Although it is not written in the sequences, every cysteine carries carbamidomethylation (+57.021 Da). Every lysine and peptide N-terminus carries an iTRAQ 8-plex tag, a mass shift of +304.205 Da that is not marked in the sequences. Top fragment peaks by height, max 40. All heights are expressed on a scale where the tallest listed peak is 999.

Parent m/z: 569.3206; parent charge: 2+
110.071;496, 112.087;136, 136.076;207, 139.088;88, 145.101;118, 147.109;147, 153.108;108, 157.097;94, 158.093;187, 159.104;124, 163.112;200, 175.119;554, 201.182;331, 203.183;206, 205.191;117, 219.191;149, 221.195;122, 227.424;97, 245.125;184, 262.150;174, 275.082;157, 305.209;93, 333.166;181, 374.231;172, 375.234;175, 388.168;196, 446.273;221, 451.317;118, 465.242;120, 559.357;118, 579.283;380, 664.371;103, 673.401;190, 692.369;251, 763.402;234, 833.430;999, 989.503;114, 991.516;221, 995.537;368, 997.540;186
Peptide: CNLALSR
Confidence: 0.99
Alternatives: none found
Calculated monoisotopic mass: 1136.6279 Da; Precursor mass error: -1.1 ppm; Share of listed intensity explained: 37%; Protein match: Growth arrest specific 1 (GAS1, A0A452DUH3); Location: 183-189; Taxon: Capra hircus; Observed mass: 1136.627 Da; Order not shown by the fragments: none
Fragment assignments: 112.087 is R-NH3 immonium, 158.093 is y1-NH3, 175.119 is y1, 245.125 is y2-NH3, 262.150 is y2, 305.209 is intact tag, 375.234 is y3, 446.273 is y4, 465.242 is b1, 559.357 is y5, 579.283 is b2, 664.371 is a3, 673.401 is y6, 692.369 is b3, 763.402 is b4

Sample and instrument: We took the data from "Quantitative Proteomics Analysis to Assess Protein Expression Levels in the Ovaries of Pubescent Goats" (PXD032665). The sample was taken from Capra hircus. Experimental condition: strain: Anhui white goat; material: ovary; itraq mix: prepubertal and pubertal ovaries. Proteins were cut into peptides with trypsin. Measured on Q Exactive HF.